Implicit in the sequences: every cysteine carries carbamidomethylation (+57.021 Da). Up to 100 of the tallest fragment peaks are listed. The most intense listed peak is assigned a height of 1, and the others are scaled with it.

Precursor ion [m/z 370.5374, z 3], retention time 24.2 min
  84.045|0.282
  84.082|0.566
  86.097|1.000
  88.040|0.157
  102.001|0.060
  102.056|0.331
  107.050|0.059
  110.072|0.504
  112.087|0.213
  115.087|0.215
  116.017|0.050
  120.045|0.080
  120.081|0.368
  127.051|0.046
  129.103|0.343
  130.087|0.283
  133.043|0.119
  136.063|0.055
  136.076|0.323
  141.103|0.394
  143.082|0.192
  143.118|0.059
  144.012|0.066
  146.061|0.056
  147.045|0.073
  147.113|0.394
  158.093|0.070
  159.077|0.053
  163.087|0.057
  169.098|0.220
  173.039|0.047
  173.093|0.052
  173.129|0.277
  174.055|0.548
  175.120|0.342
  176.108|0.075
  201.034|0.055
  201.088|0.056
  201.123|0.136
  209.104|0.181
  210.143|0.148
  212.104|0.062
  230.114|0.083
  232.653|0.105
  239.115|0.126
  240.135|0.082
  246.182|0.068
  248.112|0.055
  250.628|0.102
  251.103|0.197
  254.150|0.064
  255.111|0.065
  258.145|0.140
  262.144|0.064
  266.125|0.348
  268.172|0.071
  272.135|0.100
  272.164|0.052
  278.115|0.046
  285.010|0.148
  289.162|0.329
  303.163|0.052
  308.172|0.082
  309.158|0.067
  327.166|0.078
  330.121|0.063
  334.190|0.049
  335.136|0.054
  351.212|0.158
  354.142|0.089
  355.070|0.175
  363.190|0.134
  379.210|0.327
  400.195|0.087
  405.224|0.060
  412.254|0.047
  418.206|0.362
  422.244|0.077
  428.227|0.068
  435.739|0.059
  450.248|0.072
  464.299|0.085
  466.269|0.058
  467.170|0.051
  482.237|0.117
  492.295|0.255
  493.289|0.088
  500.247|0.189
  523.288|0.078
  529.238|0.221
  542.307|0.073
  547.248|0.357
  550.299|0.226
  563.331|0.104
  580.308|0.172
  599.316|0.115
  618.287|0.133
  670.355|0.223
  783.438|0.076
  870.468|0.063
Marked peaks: 147.113 is y1 | 262.144 is y2 | 363.190 is y3 | 500.247 is y4 | 250.628 is y4²⁺ | 599.316 is y5 | 670.355 is y6 | 783.438 is y7 | 870.468 is y8 | 435.739 is y8²⁺ | 169.098 is b2 | 240.135 is b3 | 327.166 is b4 | 129.103 is y1-H2O | 130.087 is y1-NH3 | 173.093 is y3-H2O²⁺ | 482.237 is y4-H2O | 309.158 is b4-H2O | 422.244 is b5-H2O | 141.103 is a2 | 212.104 is int(AAS-H2O) | 230.114 is int(AAS) | 308.172 is int(AVH) | 354.142 is int(HTD) | 84.082 is imm(K-NH3) | 86.097 is imm(L/I) | 88.040 is imm(D) | 110.072 is imm(H)
Likeliest peptide: PAASLAVHTDK 0.99
Formula: C48H80N14O16; Monoisotopic mass: 1108.5877 Da; Matched intensity: 36%; Bonds covered: 9 of 10; From protein: Periodic tryptophan protein 1 homolog (PWP1, Q13610); Measured neutral mass: 1108.590 Da

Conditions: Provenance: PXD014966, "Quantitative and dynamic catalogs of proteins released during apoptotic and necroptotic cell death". Biological source: Homo sapiens. enzyme=trypsin. Fragment ions were generated by HCD.